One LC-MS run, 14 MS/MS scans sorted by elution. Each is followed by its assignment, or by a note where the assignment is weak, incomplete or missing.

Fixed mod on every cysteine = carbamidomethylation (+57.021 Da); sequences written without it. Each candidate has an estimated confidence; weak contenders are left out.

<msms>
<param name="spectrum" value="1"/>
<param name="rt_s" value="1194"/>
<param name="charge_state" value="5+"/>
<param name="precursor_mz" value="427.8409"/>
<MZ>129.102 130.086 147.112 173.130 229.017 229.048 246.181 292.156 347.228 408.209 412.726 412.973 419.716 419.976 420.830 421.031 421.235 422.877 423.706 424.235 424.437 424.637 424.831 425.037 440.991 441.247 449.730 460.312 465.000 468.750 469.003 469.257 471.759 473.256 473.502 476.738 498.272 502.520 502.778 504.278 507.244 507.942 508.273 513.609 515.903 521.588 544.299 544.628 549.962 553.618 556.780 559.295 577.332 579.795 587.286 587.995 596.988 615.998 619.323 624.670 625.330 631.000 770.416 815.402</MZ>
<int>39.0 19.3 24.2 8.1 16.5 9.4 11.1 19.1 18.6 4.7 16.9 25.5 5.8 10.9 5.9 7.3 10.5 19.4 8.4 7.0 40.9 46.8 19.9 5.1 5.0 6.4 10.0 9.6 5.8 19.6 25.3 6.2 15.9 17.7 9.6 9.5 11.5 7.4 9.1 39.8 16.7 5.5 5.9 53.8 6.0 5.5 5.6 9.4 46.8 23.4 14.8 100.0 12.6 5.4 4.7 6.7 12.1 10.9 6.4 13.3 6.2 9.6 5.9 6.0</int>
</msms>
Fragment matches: 129.102 y1-H2O | 130.086 y1-NH3 | 147.112 y1 | 246.181 y2 | 347.228 y3 | 424.235 prec-H2O^5 | 424.437 prec-NH3^5 | 424.637 prec-NH3^5 isotope | 460.312 y4 | 471.759 b8++ | 513.609 b14+++ | 559.295 b15+++ | 596.988 b16+++
Peptide: KRAVSREDSQRPGAHLTVK
Probability correct: 0.90
Chemical formula: C89H155N33O28; Error: -1.8 ppm; Bonds covered: 6 of 18; Observed mass: 2134.168 Da

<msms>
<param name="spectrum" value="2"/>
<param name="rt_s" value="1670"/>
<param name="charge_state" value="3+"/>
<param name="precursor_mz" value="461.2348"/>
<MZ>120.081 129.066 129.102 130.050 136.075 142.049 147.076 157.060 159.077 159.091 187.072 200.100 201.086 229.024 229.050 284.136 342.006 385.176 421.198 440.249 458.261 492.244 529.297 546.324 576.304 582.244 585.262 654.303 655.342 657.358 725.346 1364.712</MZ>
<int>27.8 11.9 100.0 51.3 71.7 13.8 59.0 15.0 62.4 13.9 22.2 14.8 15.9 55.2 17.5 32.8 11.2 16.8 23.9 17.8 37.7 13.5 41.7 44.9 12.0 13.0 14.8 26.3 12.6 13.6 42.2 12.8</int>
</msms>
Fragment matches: 129.066 y1-H2O | 130.050 y1-NH3 | 136.075 Y immonium | 147.076 y1 | 440.249 b4-H2O | 458.261 b4 | 492.244 int AEKY | 529.297 b5 | 654.303 y5 | 657.358 b6 | 725.346 y6
Peptide: KSLEAQAEKYSQ
Probability correct: 0.90
Chemical formula: C59H96N16O22; Error: -4.3 ppm; Bonds covered: 5 of 11; Observed mass: 1380.683 Da

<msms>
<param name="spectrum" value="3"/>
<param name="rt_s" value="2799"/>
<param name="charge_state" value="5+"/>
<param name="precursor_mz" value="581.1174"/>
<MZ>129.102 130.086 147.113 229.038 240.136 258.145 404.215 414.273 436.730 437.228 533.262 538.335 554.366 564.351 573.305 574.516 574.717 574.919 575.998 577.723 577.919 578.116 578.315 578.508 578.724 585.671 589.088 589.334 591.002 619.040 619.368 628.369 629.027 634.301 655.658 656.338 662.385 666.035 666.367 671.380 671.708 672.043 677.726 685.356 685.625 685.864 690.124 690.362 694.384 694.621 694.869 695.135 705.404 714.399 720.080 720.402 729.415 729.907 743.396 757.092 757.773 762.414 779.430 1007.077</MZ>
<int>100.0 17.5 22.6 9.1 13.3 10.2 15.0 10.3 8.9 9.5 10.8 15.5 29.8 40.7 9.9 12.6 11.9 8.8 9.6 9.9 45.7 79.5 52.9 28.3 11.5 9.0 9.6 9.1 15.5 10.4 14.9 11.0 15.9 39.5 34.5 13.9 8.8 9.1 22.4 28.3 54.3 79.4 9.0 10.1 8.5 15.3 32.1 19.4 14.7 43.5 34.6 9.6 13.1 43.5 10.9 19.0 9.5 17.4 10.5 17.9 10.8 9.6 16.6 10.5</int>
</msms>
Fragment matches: 129.102 y1-H2O | 130.086 y1-NH3 | 147.113 y1 | 258.145 y2-H2O | 404.215 y4 | 436.730 y8-H2O++ | 437.228 y8-NH3++ | 533.262 y5 | 577.723 prec-NH3^5 | 628.369 b17+++ | 634.301 y6 | 671.380 b18+++ | 671.708 b18+++ isotope | 672.043 b18+++ 2nd isotope
Peptide: KNVVGARRSSWRVVSSIEQKTEGAEK
Probability correct: 0.60
Also possible: something unlisted - 0.40
Observed mass: 2900.551 Da

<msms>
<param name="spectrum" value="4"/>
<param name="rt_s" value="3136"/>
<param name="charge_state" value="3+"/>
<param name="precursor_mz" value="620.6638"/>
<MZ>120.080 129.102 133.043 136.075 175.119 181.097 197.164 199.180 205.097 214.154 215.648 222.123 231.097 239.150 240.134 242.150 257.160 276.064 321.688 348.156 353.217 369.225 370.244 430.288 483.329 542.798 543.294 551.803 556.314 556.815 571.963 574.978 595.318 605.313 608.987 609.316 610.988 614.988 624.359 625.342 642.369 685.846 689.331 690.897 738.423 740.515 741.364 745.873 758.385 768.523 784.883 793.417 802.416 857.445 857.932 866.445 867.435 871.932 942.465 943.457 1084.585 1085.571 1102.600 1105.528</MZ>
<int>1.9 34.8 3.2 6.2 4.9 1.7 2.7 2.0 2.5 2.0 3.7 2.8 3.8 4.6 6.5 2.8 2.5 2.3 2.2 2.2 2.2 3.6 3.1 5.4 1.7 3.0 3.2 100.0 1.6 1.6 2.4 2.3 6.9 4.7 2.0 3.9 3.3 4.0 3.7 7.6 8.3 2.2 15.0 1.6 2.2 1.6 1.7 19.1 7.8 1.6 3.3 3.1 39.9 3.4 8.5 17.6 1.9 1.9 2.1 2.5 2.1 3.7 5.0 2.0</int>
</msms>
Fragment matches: 120.080 b2-H2O++ | 133.043 C(cam) immonium | 136.075 Y immonium | 175.119 y1 | 214.154 int QL-CO | 215.648 y3++ | 239.150 b2-H2O | 240.134 b2-NH3 | 242.150 int QL | 257.160 b2 | 276.064 int CD | 321.688 y5++ | 348.156 int PSY | 353.217 b3-NH3 | 369.225 y6-H2O++ | 370.244 b3 | 430.288 y3 | 483.329 b4 | 542.798 y9-H2O++ | 543.294 y9-NH3++ | 551.803 y9++ | 609.316 y10++ | 614.988 prec-NH3+++ | 624.359 y5-H2O | 625.342 b5-H2O | 642.369 y5 | 689.331 y11++ | 738.423 y6-NH3 | 741.364 b6-NH3 | 745.873 y12++ | 758.385 b6 | 793.417 y13-H2O++ | 802.416 y13++ | 857.445 y14-H2O++ | 857.932 y14-NH3++ | 866.445 y14++ | 942.465 b8 | 1084.585 y9-H2O | 1085.571 y9-NH3 | 1102.600 y9 | 1105.528 b9
Peptide: KQLICDPSYIPDRVR
Probability correct: 0.99
Chemical formula: C81H134N24O24S; Error: -1.5 ppm; Bonds covered: 11 of 14; Observed mass: 1858.970 Da

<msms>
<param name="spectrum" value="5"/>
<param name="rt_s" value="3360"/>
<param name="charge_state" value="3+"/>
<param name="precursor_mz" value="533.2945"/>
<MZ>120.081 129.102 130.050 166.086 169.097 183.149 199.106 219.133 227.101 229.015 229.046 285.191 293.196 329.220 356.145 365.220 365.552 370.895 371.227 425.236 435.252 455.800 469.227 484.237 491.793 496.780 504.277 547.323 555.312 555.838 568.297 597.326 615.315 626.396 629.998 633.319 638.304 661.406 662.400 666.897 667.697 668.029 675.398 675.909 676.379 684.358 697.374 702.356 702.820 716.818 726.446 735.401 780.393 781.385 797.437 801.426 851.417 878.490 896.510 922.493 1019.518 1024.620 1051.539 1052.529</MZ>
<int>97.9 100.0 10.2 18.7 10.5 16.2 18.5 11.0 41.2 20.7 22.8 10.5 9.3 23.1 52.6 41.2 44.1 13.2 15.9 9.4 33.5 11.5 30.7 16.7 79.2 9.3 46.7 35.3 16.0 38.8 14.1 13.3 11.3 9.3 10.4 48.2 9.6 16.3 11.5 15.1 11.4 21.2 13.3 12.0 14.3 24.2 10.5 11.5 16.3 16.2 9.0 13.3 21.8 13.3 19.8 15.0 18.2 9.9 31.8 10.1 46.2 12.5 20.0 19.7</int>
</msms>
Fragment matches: 219.133 y2 | 329.220 b3 | 555.312 b5 | 684.358 b6 | 702.356 y6 | 735.401 y13++ | 797.437 b7 | 801.426 y7 | 878.490 b8-H2O | 896.510 b8 | 1024.620 b9
Peptide: KTVPEELVKPEELS
Probability correct: 0.90
Chemical formula: C71H120N16O25; Error: +0.4 ppm; Bonds covered: 8 of 13; Observed mass: 1596.862 Da
Apparently also in the isolation window: KIQLLRRSDPAAFESRLE/4 at m/z 533.05, with 504.277 y4 | 633.319 y5 | 780.393 y6 | 1019.518 y9

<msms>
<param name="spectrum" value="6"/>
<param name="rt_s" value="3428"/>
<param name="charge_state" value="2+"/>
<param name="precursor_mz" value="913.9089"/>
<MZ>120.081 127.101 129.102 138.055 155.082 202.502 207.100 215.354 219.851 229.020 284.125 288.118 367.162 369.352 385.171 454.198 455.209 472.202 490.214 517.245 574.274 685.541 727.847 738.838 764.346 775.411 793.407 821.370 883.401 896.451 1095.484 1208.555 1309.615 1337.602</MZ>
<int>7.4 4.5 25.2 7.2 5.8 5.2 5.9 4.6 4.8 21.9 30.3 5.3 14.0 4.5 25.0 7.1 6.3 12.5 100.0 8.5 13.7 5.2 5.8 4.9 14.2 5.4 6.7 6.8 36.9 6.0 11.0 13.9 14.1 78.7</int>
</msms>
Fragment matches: 155.082 int GP | 207.100 y2 | 284.125 int EPG | 288.118 int GET | 367.162 int GPPD | 385.171 int PGET | 472.202 y5-H2O | 490.214 y5 | 517.245 b4 | 574.274 b5 | 883.401 b8 | 1095.484 b10 | 1208.555 b11 | 1309.615 a12 | 1337.602 b12
Peptide: KECVGPPDPDLEPGETS
Probability correct: 0.90
Chemical formula: C76H119N19O31S; Error: -0.4 ppm; Bonds covered: 7 of 16; Observed mass: 1825.803 Da

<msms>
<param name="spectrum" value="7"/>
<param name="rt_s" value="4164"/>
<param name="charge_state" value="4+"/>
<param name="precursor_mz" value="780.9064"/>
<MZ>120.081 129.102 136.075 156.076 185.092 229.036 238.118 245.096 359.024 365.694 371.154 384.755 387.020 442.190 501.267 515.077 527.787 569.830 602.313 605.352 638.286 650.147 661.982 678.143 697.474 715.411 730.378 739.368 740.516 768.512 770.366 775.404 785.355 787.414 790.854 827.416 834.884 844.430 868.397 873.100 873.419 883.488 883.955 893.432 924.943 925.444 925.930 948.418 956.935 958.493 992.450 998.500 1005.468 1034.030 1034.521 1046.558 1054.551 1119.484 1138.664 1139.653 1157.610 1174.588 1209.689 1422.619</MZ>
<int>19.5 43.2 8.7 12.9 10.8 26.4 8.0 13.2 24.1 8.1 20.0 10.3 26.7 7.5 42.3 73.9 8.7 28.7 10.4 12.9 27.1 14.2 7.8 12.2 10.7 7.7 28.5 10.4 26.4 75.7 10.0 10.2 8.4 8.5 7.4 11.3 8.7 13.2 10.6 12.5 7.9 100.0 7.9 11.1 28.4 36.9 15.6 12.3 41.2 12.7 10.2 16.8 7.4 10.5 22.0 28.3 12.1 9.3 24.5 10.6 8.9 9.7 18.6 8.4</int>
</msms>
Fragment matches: 120.081 F immonium | 365.694 y6++ | 527.787 y9++ | 730.378 y6 | 770.366 b13++ | 827.416 y7-NH3 | 844.430 y7 | 998.500 b17++ | 1034.030 b18++ | 1054.551 y9
Peptide: KDQLQTFSEEHPVLLTEAPLNPSKNRE
Probability correct: 0.60
Also possible: something unlisted - 0.40
Observed mass: 3119.596 Da

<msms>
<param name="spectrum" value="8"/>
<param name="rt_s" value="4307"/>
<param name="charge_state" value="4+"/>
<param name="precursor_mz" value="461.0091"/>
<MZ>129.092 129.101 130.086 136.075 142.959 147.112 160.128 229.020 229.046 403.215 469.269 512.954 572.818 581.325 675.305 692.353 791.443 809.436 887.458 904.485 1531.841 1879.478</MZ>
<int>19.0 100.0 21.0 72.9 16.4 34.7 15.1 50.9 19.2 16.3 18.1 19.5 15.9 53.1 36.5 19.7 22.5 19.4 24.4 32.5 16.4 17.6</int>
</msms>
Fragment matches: 129.101 y1-H2O | 130.086 y1-NH3 | 136.075 Y immonium | 147.112 y1 | 403.215 b6++ | 469.269 y8++ | 581.325 y5 | 675.305 b5-NH3 | 809.436 y7 | 887.458 b7-NH3 | 904.485 b7
Peptide: KRYDEIVKEVSAYIK
Probability correct: 0.90
Chemical formula: C84H137N21O25; Error: -1.2 ppm; Bonds covered: 5 of 14; Observed mass: 1840.007 Da

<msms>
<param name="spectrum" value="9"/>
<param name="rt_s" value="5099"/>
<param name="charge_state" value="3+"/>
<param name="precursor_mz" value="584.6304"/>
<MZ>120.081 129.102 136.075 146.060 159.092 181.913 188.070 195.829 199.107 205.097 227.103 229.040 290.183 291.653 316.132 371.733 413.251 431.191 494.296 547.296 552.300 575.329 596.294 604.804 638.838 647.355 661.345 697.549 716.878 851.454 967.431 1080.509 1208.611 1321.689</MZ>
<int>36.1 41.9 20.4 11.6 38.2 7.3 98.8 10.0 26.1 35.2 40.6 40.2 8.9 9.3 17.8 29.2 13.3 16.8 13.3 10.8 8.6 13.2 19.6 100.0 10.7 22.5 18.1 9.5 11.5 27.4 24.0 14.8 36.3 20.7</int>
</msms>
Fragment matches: 120.081 F immonium | 159.092 W immonium | 199.107 int PE-CO | 205.097 y1 | 227.103 int PE | 316.132 y2-H2O | 431.191 y3 | 547.296 b9++ | 596.294 b10-NH3++ | 604.804 b10++ | 661.345 b11++ | 1208.611 b10 | 1321.689 b11
Peptide: KLFRFASENDLPEW
Probability correct: 0.90
Chemical formula: C82H118N20O23; Error: +0.9 ppm; Bonds covered: 4 of 13; Observed mass: 1750.869 Da

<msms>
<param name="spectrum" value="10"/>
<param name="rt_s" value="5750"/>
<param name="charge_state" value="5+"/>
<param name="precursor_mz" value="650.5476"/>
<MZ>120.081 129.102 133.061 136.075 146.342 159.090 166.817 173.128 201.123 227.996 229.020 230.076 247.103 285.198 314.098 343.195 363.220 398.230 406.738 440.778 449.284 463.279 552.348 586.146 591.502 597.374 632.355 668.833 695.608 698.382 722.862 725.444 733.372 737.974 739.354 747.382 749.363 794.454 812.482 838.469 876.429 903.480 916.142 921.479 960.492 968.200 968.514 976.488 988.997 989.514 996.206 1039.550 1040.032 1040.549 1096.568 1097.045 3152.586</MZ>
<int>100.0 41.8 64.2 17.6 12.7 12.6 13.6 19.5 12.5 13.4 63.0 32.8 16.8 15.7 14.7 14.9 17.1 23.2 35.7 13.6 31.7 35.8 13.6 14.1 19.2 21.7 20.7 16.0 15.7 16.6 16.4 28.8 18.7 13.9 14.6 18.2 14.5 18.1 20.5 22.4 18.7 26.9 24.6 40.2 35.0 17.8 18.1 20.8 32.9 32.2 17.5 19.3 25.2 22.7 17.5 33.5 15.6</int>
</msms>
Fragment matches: 120.081 F immonium | 133.061 y1 | 136.075 Y immonium | 159.090 W immonium | 230.076 y2-NH3 | 247.103 y2 | 285.198 b2 | 343.195 int TGAL | 363.220 b7++ | 398.230 b8-NH3++ | 406.738 b8++ | 463.279 b9++ | 597.374 b6 | 725.444 b7 | 794.454 b24+++ | 812.482 b8 | 1039.550 b30+++ | 1096.568 y20-H2O++ | 1097.045 y20-NH3++
Peptide: KRVGGVQSLGGTGALRIGADFLARWYNGTNN
Probability correct: 0.90
Chemical formula: C142H226N46O42; Error: +1.6 ppm; Bonds covered: 8 of 30; Observed mass: 3247.702 Da

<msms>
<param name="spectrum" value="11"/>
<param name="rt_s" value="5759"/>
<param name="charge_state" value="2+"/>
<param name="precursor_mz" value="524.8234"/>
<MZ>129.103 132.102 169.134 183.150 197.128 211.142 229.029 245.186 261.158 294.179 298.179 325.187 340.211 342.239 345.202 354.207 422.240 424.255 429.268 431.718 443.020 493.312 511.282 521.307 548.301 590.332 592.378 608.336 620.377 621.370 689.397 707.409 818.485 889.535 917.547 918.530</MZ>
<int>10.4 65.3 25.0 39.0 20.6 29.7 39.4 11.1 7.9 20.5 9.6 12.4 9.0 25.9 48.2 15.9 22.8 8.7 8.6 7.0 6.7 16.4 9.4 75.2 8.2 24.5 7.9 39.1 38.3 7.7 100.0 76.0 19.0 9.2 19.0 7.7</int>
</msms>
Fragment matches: 132.102 y1 | 169.134 a2 | 183.150 int PL-CO | 197.128 b2 | 211.142 int PL | 245.186 y2 | 294.179 b3 | 325.187 int PVQ | 342.239 y3 | 422.240 int PPVQ | 424.255 int PVQV | 429.268 y4 | 493.312 a5 | 521.307 b5 | 592.378 a6 | 608.336 int PPVQVS | 620.377 b6 | 689.397 b7-H2O | 707.409 b7 | 917.547 b9
Peptide: VPPVQVSPLI
Probability correct: 0.98
Chemical formula: C50H85N11O13; Error: -0.6 ppm; Bonds covered: 7 of 9; Observed mass: 1047.632 Da

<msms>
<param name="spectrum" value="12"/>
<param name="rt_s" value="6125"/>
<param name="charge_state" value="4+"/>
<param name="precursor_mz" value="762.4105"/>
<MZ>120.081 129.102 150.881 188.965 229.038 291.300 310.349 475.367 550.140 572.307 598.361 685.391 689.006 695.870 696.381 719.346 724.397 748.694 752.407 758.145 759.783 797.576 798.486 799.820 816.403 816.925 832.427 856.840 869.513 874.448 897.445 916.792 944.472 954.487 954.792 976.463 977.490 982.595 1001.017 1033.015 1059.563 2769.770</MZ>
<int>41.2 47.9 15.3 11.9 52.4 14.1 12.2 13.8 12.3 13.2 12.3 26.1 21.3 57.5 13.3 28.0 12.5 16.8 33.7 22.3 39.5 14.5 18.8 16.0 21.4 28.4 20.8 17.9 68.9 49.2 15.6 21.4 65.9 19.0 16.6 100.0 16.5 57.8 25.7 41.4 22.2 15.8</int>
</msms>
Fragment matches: 572.307 b5 | 685.391 b6 | 689.006 y18+++ | 695.870 y12++ | 752.407 y13++ | 758.145 prec-NH3++++ | 798.486 b7 | 816.925 y14++ | 869.513 b8 | 874.448 y15++ | 944.472 y17-CH4SO++ | 976.463 y17++ | 982.595 b9 | 1001.017 y18-CH4SO++ | 1033.015 y18++
Peptide: KSLQDIIAILGM[Oxidation]DELSEEDKLTVSRAR
Probability correct: 0.90
Chemical formula: C129H224N36O46S; Error: +3.7 ppm; Bonds covered: 10 of 26; Observed mass: 3045.613 Da

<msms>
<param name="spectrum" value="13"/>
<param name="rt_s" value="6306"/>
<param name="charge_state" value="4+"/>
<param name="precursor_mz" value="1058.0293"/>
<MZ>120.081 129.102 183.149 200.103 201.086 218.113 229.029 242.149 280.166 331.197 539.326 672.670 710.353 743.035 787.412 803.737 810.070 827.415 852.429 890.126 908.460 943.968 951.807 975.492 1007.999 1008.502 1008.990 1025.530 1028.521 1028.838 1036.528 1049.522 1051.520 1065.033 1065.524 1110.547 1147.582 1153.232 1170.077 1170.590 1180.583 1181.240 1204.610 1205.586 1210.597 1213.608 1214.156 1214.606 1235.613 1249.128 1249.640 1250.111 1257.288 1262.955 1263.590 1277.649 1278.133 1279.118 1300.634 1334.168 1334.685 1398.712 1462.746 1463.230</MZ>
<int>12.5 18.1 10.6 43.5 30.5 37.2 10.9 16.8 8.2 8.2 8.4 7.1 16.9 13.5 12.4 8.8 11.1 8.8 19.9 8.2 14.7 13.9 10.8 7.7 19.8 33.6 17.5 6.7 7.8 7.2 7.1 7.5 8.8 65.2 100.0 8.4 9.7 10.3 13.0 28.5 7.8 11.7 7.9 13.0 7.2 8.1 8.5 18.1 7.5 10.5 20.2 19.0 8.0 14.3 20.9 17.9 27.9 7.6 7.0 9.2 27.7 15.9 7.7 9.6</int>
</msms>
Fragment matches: 200.103 y2-H2O | 201.086 y2-NH3 | 218.113 y2 | 242.149 int AGL | 331.197 y3 | 710.353 b18+++ | 908.460 b15++ | 943.968 b16++ | 1007.999 b17++ | 1008.502 b17++ isotope | 1028.521 b28+++ | 1065.033 b18++ | 1170.077 b20++ | 1204.610 b21-H2O++ | 1213.608 b21++ | 1249.128 b22++ | 1249.640 b22++ isotope | 1277.649 b23++ | 1334.168 b24++
Peptide: KRLTELETAVRCDQDAQNPLSAGLQGACLMETVELLQA
Probability correct: 0.90
Chemical formula: C176H298N52O62S3; Error: -1.1 ppm; Bonds covered: 12 of 37; Observed mass: 4228.088 Da

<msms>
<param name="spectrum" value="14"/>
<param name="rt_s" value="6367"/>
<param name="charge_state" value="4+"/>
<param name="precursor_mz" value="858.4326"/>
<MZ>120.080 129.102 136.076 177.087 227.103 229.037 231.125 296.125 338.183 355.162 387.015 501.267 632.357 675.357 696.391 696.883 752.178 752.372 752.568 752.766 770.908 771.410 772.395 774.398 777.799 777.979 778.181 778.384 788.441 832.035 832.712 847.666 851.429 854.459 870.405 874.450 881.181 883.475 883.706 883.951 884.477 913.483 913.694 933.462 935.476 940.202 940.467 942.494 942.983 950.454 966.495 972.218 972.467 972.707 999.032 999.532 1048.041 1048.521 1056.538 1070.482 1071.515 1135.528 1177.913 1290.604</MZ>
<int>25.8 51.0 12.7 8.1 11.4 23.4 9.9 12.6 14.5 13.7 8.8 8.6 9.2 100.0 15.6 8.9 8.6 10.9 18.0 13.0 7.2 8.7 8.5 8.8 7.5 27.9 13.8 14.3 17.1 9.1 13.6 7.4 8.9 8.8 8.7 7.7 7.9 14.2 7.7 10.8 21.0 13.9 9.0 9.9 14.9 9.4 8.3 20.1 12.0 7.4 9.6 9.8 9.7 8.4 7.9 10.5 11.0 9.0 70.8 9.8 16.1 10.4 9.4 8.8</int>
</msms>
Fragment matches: 120.080 F immonium | 338.183 y6++ | 675.357 y6 | 770.908 b13++ | 771.410 y7-NH3 | 788.441 y7 | 935.476 y8 | 999.032 b17++ | 999.532 b17++ isotope | 1056.538 b18++
Peptide: KLSEEELKQLENVLDDLDPESAM[Oxidation]LPAGFRQ
Probability correct: 0.60
Also possible: something unlisted - 0.40
Observed mass: 3429.701 Da

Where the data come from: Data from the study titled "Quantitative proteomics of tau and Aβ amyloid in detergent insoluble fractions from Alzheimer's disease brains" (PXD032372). Species: Homo sapiens. Sample details: material: frontal cortex; clinical group: Alzheimer's disease. Enzyme used for proteolysis: Lys-N. Instrument: Orbitrap Eclipse (fragmentation by HCD).